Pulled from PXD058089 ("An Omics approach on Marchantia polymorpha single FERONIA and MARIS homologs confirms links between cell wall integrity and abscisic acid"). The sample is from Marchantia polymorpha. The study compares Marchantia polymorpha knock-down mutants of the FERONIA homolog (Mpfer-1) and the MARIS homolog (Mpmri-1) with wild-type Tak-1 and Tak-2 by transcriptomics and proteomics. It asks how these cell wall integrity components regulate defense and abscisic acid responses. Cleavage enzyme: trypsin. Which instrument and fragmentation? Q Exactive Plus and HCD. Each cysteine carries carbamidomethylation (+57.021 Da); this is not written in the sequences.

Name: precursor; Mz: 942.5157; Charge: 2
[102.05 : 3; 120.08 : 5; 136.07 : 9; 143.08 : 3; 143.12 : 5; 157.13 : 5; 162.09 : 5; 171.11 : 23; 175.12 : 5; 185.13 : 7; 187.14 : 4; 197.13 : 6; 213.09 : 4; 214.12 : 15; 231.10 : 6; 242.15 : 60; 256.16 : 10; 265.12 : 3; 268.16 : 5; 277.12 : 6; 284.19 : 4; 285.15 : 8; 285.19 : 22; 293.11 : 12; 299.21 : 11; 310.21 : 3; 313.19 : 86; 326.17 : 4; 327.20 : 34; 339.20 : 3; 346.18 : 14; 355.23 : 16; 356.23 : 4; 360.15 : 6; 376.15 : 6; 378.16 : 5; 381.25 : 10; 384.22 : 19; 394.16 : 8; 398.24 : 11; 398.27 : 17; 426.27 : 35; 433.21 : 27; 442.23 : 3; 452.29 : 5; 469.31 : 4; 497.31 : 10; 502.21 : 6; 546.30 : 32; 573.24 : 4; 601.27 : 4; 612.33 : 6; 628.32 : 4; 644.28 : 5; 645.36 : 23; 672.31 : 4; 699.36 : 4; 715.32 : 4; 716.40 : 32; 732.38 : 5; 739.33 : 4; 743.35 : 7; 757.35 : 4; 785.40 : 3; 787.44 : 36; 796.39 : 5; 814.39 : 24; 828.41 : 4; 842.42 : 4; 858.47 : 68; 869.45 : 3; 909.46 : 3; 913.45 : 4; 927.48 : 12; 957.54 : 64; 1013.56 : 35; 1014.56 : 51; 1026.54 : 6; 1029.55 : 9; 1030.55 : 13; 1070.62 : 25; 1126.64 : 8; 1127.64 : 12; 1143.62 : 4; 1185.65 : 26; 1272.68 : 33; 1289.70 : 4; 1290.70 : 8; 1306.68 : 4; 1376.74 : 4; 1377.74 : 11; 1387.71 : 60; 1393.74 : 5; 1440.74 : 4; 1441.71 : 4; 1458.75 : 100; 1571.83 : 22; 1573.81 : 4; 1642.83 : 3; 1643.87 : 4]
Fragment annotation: int(AA) at 143.08; a2 at 143.12; int(AI-CO) at 157.13; b2 at 171.11; y1 at 175.12; int(AI) at 185.13; int(AAA) at 214.12; b3 at 242.15; int(AAI) at 256.16; int(IVA) at 284.19; a4 at 285.19; b4 at 313.19; int(AAAI) at 327.20; y3 at 346.18; int(IVAA) at 355.23; a5 at 398.27; b5 at 426.27; y4 at 433.21; a6 at 469.31; b6 at 497.31; y5 at 546.30; b7 at 612.33; y6 at 645.36; b8 at 699.36; y7 at 716.40; y8 at 787.44; b9 at 814.39; y9 at 858.47; b10-H2O at 909.46; b10 at 927.48; y10 at 957.54; b11 at 1026.54; y11 at 1070.62; y12 at 1185.65; y13 at 1272.68; y14 at 1387.71; y15-H2O at 1440.74; y15-NH3 at 1441.71; y15 at 1458.75; y16 at 1571.83
First choice: VAAAIADSDIVAAAVLSGNR
Certainty: 0.99
Could also be: none found
Monoisotopic mass: 1883.0112 Da
Explained intensity: 70%
Backbone bonds with an ion: 17 of 19
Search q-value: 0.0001
From protein: aconitate hydratase (AXG93_1409s1050, A0A176WHX0)
Position in protein: 755-774
Taxon: Marchantia polymorpha
Neutral mass: 1883.017 Da